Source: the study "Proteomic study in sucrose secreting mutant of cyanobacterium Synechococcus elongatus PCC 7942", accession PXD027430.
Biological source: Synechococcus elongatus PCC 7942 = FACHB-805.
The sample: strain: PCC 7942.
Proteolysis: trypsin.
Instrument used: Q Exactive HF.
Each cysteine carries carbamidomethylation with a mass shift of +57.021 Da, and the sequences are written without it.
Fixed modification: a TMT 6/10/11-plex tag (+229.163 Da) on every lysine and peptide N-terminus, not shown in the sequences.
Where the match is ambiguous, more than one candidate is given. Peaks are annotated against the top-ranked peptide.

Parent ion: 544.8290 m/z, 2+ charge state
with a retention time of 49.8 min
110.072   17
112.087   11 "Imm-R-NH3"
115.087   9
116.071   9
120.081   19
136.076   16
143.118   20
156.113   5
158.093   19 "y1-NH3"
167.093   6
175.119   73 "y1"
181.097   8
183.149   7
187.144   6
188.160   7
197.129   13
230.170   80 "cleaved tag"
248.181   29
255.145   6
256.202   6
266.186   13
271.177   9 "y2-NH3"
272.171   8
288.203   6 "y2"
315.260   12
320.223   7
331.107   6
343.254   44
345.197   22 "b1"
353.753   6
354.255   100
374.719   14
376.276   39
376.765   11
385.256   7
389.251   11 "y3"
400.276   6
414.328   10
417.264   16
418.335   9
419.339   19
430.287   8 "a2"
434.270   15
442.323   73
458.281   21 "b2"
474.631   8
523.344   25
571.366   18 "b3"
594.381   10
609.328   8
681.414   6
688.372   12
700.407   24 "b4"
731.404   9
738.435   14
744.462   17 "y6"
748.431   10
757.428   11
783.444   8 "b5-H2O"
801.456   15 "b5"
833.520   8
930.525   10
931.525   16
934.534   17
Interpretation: DIIETLR
How sure: 75%
Not ruled out: DLLETLR 25%